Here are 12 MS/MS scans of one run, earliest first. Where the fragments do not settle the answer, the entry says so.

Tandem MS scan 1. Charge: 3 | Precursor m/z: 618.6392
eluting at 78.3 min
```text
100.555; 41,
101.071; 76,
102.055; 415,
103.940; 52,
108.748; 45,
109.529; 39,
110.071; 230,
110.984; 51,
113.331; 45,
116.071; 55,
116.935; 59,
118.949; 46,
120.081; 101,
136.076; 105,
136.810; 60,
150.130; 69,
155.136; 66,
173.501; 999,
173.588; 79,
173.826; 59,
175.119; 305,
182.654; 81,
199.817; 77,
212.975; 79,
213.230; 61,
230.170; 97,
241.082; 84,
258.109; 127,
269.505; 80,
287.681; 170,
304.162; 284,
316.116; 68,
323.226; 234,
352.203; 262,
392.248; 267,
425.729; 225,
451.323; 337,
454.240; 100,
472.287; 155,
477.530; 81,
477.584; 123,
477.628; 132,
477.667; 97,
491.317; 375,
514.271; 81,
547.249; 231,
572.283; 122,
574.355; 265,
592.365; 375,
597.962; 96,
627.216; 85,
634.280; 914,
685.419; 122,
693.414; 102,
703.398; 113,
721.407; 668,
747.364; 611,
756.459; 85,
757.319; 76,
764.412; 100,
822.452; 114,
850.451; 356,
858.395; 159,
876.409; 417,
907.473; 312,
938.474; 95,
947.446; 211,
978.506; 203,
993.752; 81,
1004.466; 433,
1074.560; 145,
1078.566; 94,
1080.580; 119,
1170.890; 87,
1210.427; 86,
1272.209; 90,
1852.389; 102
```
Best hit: [TMTpro]-SVTEQ[Deamidated]GAELSNEER
Reliability: almost certain
Other possibilities: none close
Molecular formula: C69[13C]7H125N19[15N]2O32
Calculated mass: 1852.8975 Da
Order taken from the database: N11-E12
Assigned peaks:
175.119,y1
304.162,y2
547.249,y4
634.280,y5
747.364,y6
876.409,y7
947.446,y8
1004.466,y9
392.248,b1
491.317,b2
592.365,b3
721.407,b4
850.451,b5
907.473,b6
978.506,b7
858.395,y7-H2O
574.355,b3-H2O
703.398,b4-H2O
693.414,a4
822.452,a5
258.109,int(Q[Deamidated]GA)
316.116,int(EQ[Deamidated]G)
102.055,imm E

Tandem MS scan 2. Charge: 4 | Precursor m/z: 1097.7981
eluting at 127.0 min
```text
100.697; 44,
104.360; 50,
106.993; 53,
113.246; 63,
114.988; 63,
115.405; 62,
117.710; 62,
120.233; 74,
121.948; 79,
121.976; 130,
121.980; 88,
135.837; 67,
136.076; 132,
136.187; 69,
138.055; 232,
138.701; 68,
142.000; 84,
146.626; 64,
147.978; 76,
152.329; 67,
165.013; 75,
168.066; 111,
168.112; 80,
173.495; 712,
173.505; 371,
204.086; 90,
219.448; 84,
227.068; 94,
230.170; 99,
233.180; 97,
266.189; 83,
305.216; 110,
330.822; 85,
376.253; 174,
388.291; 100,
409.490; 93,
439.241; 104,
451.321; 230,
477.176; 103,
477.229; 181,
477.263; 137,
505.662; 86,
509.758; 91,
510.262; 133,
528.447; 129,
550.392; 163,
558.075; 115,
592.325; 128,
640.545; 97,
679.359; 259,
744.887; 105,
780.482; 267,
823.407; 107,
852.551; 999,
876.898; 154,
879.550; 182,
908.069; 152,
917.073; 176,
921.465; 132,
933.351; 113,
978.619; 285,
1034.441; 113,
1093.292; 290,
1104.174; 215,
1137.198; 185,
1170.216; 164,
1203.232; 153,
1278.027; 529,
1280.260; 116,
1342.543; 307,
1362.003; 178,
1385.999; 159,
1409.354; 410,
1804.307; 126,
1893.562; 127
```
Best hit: [TMTpro]-ASESPAGGGSSEC[Carbamidomethyl]RDGEEEENDEPPK[TMTpro]VVVTEVK[TMTpro] with an M+1 precursor
Reliability: highly likely
Other possibilities: none close
Molecular formula: C164[13C]21H299N43[15N]6O70S
Calculated mass: 4386.1591 Da
Order taken from the database: S2-E3, P5-D15, G16-E18, E19-D22, P24-K26, T30-E31
Assigned peaks:
451.321,y1
550.392,y2
780.482,y4
879.550,y5
978.619,y6
852.551,y10^2+
917.073,y11^2+
376.253,b1
592.325,b3
679.359,b4
876.898,b15^2+
1034.441,b18^2+
1278.027,b22^2+
1342.543,b23^2+
1104.174,b26^3+
1137.198,b27^3+
1170.216,b28^3+
1203.232,b29^3+
908.069,y11-H2O^2+
1093.292,prec-NH3^4+
305.216,whole tag

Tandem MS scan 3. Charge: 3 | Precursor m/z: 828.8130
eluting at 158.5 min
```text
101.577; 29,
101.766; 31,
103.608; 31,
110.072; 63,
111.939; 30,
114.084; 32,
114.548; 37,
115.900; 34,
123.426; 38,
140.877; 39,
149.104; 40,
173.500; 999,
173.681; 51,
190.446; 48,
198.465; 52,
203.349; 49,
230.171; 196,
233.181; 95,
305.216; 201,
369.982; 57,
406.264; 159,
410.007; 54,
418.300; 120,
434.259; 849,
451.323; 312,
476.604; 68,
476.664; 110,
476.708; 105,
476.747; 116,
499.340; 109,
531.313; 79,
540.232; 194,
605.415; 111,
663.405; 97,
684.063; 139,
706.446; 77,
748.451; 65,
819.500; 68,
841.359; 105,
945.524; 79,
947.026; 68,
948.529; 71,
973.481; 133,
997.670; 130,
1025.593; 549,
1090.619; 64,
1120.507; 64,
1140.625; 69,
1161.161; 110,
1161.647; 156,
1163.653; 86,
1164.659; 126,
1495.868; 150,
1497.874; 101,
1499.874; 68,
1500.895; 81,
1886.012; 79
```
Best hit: [TMTpro]-EPPTEDVSDLVNK[TMTpro]K[TMTpro] with an M+1 precursor
Reliability: almost certain
Other possibilities: none close
Molecular formula: C91[13C]21H186N20[15N]6O35
Calculated mass: 2482.4101 Da
Order taken from the database: P3-D6, S8-D9, L10-V11, N12-K13
Assigned peaks:
451.323,y1
997.670,y3
499.340,y3^2+
605.415,y5^2+
706.446,y7^2+
1025.593,y13^2+
684.063,y13^3+
434.259,b1
531.313,b2
973.481,b6
406.264,a1
540.232,int(PPTED)
305.216,whole tag

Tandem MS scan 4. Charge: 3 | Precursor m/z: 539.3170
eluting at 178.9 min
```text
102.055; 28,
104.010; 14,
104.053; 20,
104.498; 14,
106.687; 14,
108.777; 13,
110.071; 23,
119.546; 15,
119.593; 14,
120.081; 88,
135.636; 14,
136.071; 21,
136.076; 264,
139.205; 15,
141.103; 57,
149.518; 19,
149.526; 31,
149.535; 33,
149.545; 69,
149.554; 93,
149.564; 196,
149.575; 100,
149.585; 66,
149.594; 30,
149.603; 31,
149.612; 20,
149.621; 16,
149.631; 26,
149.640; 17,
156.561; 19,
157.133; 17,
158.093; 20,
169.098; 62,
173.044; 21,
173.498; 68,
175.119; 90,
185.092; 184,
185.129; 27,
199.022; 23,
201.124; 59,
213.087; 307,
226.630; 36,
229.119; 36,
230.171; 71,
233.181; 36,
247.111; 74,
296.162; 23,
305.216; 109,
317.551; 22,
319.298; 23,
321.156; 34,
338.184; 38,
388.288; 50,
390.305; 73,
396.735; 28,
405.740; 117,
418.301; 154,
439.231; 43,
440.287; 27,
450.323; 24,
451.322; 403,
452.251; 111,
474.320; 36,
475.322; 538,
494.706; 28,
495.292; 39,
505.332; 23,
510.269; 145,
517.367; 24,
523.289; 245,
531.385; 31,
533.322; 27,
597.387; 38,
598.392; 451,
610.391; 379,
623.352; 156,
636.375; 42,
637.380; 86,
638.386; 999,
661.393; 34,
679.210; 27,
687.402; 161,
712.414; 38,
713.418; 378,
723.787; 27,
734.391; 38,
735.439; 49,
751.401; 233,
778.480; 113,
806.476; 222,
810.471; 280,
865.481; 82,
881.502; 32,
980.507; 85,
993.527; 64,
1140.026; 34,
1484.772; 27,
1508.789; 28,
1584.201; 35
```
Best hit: [TMTpro]-IGYPAPN[Deamidated]FK[TMTpro]
Reliability: almost certain
Other possibilities: none close
Molecular formula: C65[13C]14H120N12[15N]4O19
Calculated mass: 1614.9267 Da
Order taken from the database: none
Assigned peaks:
451.322,y1
598.392,y2
713.418,y3
810.471,y4
405.740,y4^2+
881.502,y5
418.301,b1
475.322,b2
638.386,b3
735.439,b4
806.476,b5
390.305,a1
610.391,a3
778.480,a5
141.103,int(PA-CO)
169.098,int(PA)
185.092,int(PN[Deamidated]-CO)
213.087,int(PN[Deamidated])
120.081,imm F
136.076,imm Y
305.216,whole tag

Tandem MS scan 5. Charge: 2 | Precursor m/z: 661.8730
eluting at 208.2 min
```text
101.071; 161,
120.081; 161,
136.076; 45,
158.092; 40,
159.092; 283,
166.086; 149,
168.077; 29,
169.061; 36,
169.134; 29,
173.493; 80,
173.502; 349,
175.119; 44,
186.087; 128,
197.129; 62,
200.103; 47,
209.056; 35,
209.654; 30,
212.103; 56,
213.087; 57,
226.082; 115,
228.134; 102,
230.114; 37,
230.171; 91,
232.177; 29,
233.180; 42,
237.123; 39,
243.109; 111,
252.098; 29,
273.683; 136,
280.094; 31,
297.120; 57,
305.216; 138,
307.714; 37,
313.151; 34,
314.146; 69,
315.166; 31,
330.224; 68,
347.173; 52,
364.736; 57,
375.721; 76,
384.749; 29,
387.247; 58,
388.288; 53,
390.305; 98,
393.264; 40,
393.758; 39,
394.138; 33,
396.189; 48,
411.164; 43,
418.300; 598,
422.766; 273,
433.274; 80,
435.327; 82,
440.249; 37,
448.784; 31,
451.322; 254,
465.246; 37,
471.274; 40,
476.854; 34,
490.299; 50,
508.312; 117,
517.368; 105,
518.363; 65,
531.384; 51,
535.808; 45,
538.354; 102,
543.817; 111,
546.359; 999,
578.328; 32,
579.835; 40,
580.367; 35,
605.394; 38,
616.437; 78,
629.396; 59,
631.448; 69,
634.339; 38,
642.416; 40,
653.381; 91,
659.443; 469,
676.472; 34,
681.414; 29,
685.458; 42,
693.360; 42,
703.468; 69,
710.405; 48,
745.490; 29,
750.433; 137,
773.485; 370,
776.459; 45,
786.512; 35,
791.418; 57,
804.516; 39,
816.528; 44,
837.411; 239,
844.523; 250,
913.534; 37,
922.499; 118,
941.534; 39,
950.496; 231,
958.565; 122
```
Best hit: [TMTpro]-LQLNANQAF
Reliability: almost certain
Other possibilities: none close
Molecular formula: C53[13C]7H96N14[15N]2O17
Calculated mass: 1321.7315 Da
Order taken from the database: none
Assigned peaks:
166.086,y1
237.123,y2
418.300,b1
546.359,b2
659.443,b3
773.485,b4
844.523,b5
958.565,b6
347.173,y3-H2O
642.416,b3-NH3
941.534,b6-NH3
390.305,a1
518.363,a2
631.448,a3
745.490,a4
816.528,a5
314.146,int(ANQ)
101.071,imm Q
120.081,imm F
305.216,whole tag

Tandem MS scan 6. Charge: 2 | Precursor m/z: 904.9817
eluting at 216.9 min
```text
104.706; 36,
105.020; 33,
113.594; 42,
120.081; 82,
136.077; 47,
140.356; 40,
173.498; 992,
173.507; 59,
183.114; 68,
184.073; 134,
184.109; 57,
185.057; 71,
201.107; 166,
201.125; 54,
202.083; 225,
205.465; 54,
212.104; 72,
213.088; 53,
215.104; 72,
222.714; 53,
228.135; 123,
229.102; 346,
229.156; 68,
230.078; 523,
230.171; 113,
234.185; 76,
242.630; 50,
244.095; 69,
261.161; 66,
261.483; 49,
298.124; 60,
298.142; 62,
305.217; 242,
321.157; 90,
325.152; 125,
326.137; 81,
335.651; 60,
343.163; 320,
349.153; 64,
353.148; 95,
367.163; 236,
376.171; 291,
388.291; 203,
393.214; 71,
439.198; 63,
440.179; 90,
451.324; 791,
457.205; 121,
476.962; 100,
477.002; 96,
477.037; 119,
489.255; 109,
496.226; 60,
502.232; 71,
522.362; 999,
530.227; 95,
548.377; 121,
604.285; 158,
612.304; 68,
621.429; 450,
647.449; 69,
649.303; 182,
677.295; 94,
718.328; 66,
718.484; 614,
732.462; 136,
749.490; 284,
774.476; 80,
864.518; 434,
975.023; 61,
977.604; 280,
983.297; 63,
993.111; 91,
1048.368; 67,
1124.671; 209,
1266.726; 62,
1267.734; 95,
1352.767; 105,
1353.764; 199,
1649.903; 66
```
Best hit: NDLNPMFLDQVAK[TMTpro]
Reliability: almost certain
Other possibilities: none close
Molecular formula: C74[13C]7H130N18[15N]2O24S
Calculated mass: 1807.9463 Da
Order taken from the database: N1-D2, P5-M6
Assigned peaks:
451.324,y1
522.362,y2
621.429,y3
749.490,y4
864.518,y5
977.604,y6
1124.671,y7
1352.767,y9
230.078,b2
343.163,b3
457.205,b4
732.462,y4-NH3
325.152,b3-H2O
326.137,b3-NH3
439.198,b4-H2O
440.179,b4-NH3
202.083,a2
184.109,int(NP-CO)
201.107,int(PM-CO)
212.104,int(NP)
228.135,int(LN)
229.102,int(PM)
244.095,int(DQ)
261.161,int(FL)
376.171,int(PMF)
489.255,int(PMFL)
604.285,int(PMFLD)
120.081,imm F
305.217,whole tag

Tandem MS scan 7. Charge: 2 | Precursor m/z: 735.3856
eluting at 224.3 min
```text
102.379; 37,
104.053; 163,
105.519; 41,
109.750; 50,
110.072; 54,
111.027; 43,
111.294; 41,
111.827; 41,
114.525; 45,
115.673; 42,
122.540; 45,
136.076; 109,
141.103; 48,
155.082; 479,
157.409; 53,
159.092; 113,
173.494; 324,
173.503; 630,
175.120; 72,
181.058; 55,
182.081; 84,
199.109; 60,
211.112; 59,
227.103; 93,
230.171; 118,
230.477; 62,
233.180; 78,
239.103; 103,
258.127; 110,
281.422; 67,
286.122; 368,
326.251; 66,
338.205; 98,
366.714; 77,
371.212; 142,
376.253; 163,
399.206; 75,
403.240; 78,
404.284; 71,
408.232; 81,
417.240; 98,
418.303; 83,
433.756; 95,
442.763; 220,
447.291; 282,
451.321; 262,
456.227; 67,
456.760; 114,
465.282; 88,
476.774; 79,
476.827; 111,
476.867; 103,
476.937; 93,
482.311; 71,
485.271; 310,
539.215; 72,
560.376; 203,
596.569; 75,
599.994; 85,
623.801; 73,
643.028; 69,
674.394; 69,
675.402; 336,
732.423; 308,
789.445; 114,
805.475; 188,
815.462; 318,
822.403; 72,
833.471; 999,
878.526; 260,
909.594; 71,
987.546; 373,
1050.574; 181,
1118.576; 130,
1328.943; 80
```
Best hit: [TMTpro]-AALDGTPGMIGY
Reliability: almost certain
Other possibilities: none close
Molecular formula: C59[13C]7H105N13[15N]2O20S
Calculated mass: 1468.7557 Da
Order taken from the database: P7-G8, M9-I10
Assigned peaks:
182.081,y1
239.103,y2
376.253,b1
447.291,b2
560.376,b3
675.402,b4
732.423,b5
833.471,b6
987.546,b8
815.462,b6-H2O
805.475,a6
286.122,int(PGM)
399.206,int(PGMI)
456.227,int(PGMIG)
104.053,imm M
136.076,imm Y

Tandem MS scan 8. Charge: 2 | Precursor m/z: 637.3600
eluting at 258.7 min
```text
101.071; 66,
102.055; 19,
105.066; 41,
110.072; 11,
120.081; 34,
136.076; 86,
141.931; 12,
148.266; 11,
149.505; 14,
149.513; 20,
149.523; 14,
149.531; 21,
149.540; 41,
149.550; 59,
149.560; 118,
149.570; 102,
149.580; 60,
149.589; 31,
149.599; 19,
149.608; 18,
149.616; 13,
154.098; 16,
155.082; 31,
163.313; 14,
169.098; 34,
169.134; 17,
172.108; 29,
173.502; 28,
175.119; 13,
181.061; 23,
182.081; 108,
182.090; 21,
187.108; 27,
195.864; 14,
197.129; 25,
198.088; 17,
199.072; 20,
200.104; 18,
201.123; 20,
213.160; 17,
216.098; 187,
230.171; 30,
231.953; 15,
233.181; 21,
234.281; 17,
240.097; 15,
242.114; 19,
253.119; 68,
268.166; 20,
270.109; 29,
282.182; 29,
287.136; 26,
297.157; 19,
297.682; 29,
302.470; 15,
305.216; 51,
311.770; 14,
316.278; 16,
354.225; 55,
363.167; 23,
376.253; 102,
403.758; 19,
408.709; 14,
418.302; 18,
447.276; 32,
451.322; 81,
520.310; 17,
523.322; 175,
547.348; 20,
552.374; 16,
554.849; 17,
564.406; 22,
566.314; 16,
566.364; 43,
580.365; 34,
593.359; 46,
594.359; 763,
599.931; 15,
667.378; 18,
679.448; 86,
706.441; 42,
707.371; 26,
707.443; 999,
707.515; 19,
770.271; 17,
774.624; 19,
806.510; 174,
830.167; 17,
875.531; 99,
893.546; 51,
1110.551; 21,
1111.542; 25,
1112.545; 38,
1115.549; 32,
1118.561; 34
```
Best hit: [TMTpro]-AFALVSQAY
Reliability: almost certain
Other possibilities: none close
Molecular formula: C54[13C]7H93N11[15N]2O16
Calculated mass: 1272.7039 Da
Order taken from the database: none
Assigned peaks:
182.081,y1
253.119,y2
376.253,b1
523.322,b2
594.359,b3
707.443,b4
806.510,b5
893.546,b6
363.167,y3-H2O
875.531,b6-H2O
566.364,a3
679.448,a4
169.098,int(VS-H2O)
172.108,int(QA-CO)
187.108,int(VS)
198.088,int(SQ-H2O)
200.104,int(QA)
213.160,int(LV)
216.098,int(SQ)
287.136,int(SQA)
101.071,imm Q
120.081,imm F
136.076,imm Y
305.216,whole tag

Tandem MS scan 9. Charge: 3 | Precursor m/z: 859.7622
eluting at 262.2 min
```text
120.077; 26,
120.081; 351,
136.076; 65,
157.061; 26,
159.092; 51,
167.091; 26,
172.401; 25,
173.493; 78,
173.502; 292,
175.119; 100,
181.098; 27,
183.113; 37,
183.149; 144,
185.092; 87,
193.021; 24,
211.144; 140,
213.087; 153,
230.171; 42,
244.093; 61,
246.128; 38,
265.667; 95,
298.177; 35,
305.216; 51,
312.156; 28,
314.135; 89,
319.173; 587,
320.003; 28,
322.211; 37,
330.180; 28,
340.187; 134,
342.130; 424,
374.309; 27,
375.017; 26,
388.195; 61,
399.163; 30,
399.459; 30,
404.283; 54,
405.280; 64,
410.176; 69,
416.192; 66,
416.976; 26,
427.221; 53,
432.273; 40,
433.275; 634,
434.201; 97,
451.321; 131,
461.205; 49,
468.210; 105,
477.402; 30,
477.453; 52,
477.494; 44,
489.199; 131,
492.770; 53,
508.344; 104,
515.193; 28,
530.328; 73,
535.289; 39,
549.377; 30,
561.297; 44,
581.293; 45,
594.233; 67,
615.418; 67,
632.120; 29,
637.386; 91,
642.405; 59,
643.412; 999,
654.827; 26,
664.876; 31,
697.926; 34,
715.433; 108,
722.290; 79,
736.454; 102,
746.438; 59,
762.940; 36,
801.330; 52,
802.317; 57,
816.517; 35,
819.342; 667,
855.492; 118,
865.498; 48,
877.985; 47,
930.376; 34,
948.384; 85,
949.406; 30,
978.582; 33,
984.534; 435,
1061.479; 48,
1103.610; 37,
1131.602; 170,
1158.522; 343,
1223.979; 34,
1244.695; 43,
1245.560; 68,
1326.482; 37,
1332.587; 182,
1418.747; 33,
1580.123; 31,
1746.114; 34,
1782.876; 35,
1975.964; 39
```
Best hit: [TMTpro]-QPLPDEFLSSPLEPGAC[Carbamidomethyl]N[Deamidated]GSR with an M+1 precursor
Reliability: highly likely
Other possibilities: none close
Molecular formula: C105[13C]7H175N27[15N]2O38S
Calculated mass: 2575.2549 Da
Order taken from the database: P4-D5, G15-A16, G19-S20
Assigned peaks:
175.119,y1
319.173,y3
434.201,y4
594.233,y5
722.290,y7
819.342,y8
410.176,y8^2+
948.384,y9
1061.479,y10
1158.522,y11
1245.560,y12
1332.587,y13
433.275,b1
530.328,b2
643.412,b3
855.492,b5
984.534,b6
1131.602,b7
1244.695,b8
1418.747,b10
416.192,y4-H2O
801.330,y8-H2O
802.317,y8-NH3
930.376,y9-H2O
405.280,a1
615.418,a3
1103.610,a7
183.149,int(PL-CO)
185.092,int(SP)
211.144,int(PL)
213.087,int(PD)
298.177,int(SPL)
340.187,int(PLE)
342.130,int(PDE)
427.221,int(SPLE)
489.199,int(PDEF)
120.081,imm F
305.216,whole tag

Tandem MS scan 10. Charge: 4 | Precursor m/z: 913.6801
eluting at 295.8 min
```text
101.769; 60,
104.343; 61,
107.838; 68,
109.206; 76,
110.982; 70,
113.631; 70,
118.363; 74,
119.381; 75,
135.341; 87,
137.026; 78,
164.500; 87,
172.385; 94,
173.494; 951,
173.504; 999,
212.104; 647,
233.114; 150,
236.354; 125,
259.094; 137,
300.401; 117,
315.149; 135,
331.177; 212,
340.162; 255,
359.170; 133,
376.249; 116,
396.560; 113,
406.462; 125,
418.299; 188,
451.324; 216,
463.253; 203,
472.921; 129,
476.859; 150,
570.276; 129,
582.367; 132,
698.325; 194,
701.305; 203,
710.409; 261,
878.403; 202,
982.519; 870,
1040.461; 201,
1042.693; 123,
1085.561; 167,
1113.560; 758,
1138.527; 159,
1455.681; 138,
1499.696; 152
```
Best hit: [TMTpro]-LYQ[Deamidated]SAGGMPGGMPGGFPGGGAPPSGGASSGPTIEEVD
Reliability: about even
Other possibilities: none close
Assigned peaks:
233.114,y2
1499.696,y16
418.299,b1
710.409,b3
982.519,b7
1113.560,b8
1085.561,a8
212.104,int(PGG)
340.162,int(PGGGA)
359.170,int(PGGF)
570.276,int(PTIEE)

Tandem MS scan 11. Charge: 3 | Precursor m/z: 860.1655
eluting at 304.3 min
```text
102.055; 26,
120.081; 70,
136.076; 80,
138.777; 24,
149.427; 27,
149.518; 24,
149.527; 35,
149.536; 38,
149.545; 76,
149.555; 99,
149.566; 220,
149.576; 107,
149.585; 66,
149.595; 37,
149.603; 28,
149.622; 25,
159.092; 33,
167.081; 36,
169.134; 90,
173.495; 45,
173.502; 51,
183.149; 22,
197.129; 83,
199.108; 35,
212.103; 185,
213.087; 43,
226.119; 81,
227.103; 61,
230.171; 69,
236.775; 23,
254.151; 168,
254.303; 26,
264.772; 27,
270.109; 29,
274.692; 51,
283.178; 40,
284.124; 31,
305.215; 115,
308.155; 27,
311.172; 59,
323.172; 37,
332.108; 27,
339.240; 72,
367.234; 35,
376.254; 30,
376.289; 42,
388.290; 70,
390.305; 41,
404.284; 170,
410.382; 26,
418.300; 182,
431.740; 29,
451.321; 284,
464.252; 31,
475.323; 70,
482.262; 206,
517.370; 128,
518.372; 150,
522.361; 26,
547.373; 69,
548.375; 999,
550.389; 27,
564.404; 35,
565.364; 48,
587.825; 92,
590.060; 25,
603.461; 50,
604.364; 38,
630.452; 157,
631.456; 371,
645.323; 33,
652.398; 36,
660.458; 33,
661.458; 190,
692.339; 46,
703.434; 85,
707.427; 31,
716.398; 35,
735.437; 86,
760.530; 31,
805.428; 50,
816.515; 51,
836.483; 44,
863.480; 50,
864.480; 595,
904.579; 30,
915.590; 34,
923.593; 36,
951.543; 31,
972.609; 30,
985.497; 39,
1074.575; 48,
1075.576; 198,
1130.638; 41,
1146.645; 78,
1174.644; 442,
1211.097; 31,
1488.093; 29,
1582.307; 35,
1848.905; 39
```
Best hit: [TMTpro]-IGPYQ[Deamidated]PNVPVGIDYVIPK[TMTpro]
Reliability: almost certain
Other possibilities: none close
Molecular formula: C110[13C]14H194N22[15N]4O32
Calculated mass: 2577.4704 Da
Order taken from the database: P3-Y4, P6-N7, P9-D13
Assigned peaks:
451.321,y1
548.375,y2
274.692,y2^2+
661.458,y3
760.530,y4
923.593,y5
418.300,b1
475.323,b2
735.437,b4
864.480,b5
1075.576,b7
1174.644,b8
390.305,a1
836.483,a5
1146.645,a8
254.151,int(PVG)
311.172,int(PNV)
367.234,int(PVGI)
482.262,int(PVGID)
645.323,int(PVGIDY)
136.076,imm Y
305.215,whole tag

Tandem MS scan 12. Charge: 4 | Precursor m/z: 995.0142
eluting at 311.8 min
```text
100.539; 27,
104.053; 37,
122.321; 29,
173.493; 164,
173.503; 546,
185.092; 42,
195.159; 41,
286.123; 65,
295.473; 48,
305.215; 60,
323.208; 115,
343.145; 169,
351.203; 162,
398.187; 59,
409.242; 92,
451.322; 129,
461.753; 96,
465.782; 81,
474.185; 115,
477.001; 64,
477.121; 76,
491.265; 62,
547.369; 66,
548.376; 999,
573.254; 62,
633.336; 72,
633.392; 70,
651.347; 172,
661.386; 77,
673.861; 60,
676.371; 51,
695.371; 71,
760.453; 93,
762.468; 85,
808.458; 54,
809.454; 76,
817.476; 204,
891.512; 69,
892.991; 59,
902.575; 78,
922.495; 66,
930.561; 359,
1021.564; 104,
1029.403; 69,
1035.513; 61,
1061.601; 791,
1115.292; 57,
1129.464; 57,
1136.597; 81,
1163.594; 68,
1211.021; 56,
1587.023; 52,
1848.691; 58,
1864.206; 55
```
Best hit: [TMTpro]-IQDVGLMPMGGM[Oxidation]VPGPVSAAAPASEAAEEEDVPK[TMTpro] with an M+2 precursor
Reliability: more likely than not
Other possibilities: [TMTpro]-IQDVGLMPMGGMVP[Oxidation]GPVSAAAPASEAAEEEDVPK[TMTpro] with an M+2 precursor (less likely); [TMTpro]-IQDVGLMPM[Oxidation]GGMVPGPVSAAAPASEAAEEEDVPK[TMTpro] with an M+2 precursor (less likely)
The peaks do not settle the modification site.
Assigned peaks (top candidate):
451.322,y1
548.376,y2
762.468,y4
891.512,y5
1163.594,y21^2+
661.386,b3
760.453,b4
817.476,b5
930.561,b6
1061.601,b7
633.392,a3
286.123,int(PMG)
343.145,int(PMGG)
351.203,int(VPGP)
104.053,imm M
305.215,whole tag

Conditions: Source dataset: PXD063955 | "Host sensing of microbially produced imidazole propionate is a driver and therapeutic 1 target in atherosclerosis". The sample analysed here came from Mus musculus. The peptides come from proteins digested with trypsin. Spectra from Orbitrap Fusion, fragmentation method HCD.